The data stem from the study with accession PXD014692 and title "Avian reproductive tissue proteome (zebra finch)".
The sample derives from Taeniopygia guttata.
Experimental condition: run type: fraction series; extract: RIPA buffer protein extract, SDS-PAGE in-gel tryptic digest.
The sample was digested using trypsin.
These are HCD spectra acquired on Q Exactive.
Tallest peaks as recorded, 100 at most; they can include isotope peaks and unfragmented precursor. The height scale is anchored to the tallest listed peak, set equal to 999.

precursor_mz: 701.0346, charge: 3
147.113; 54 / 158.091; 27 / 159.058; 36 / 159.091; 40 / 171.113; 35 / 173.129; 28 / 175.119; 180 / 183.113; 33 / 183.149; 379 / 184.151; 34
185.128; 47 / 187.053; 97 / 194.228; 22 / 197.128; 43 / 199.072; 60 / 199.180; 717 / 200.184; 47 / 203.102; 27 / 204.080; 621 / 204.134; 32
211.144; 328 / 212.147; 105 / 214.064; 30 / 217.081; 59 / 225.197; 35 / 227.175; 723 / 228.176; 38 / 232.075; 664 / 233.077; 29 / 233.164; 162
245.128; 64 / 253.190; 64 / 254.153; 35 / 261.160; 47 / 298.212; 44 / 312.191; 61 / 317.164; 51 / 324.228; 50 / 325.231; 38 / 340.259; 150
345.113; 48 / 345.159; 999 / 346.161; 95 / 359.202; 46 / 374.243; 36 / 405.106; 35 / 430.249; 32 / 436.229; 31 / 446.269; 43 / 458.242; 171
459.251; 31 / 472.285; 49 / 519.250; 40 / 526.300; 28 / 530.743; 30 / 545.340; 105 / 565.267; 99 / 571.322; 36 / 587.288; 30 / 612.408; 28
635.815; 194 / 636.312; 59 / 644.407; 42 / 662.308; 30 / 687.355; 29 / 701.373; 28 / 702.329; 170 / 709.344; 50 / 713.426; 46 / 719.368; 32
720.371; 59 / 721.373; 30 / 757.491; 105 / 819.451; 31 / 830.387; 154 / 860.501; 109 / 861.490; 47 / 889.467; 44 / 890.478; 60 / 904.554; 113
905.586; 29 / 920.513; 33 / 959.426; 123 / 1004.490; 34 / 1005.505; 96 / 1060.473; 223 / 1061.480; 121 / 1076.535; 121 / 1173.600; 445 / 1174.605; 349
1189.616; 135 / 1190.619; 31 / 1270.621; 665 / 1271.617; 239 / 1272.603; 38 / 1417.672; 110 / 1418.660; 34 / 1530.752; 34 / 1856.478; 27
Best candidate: C[+57.0215]ALLLLFPLTEQHENFR
Reliability: 0.99
Runners-up: none close
Modifications: carbamidomethylation on C1; Molecular formula: C96H149N25O26S; Calculated monoisotopic mass: 2100.0826 Da; Error: -0.3 ppm; Explained intensity: 69%; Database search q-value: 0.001; Precursor neutral mass: 2100.082 Da; Specificity: one end was not made by the enzyme; Residues the ladder does not order: C1-A2, Q12-H13, N15-F16
Assigned peaks: y1-NH3 (158.09), y1 (175.12), PL-CO internal (183.15), PL-CO internal 13C (184.15), AL internal (185.13), LL-CO internal (199.18), LL-CO internal 13C (200.18), a2 (204.08), PL internal (211.14), PL internal 13C (212.15), b2-H2O (214.06), LL internal (227.18), LL internal 13C (228.18), b2 (232.08), b2 13C (233.08), LF-CO internal (233.16), FP internal (245.13), LF internal (261.16), ALL internal (298.21), PLT internal (312.19), a3 (317.16), LLL internal (340.26), b3 (345.16), b3 13C (346.16), LLF internal (374.24), a4 (430.25), y3 (436.23), b4 (458.24), y8 2+ (530.74), y4 (565.27), b5 (571.32), y9 2+ (587.29), y10 2+ (635.82), y10 2+ 13C (636.31), y11 2+ (709.34), y6 (830.39), y7 (959.43), y8 (1060.47), y8 13C (1061.48), y10 (1270.62), y10 13C (1271.62), y11 (1417.67), y12 (1530.75)